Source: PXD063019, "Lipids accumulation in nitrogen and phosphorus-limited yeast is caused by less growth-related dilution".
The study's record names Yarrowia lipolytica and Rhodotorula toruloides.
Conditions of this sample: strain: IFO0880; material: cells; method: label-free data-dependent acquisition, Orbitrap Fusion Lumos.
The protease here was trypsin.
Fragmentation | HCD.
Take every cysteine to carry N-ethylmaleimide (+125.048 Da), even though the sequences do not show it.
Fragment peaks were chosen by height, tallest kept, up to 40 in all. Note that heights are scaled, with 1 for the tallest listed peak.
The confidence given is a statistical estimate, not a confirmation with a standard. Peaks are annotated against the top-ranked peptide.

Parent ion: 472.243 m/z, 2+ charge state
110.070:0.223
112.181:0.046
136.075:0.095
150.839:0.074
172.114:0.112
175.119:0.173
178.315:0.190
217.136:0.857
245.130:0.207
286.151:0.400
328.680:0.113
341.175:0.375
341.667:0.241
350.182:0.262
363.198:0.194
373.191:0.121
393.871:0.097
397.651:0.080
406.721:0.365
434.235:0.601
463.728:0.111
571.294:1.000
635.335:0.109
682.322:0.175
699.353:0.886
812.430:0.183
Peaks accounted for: y1 175.119; y3 363.198; y4 434.235; y5 571.294; y5++ 286.151; y6 699.353; y6++ 350.182; y7 812.430; y7++ 406.721; b2 245.130; b3 373.191; b6++ 341.667; y6-H2O++ 341.175; a2 217.136; p-NH3++ 463.728; imm(H) 110.070
Possible identities:
* MLQHATSR (99%)
Mods: none; Intensity explained: 85%; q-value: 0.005; Specificity: one end was not made by the enzyme; Residues whose order the peaks leave open: none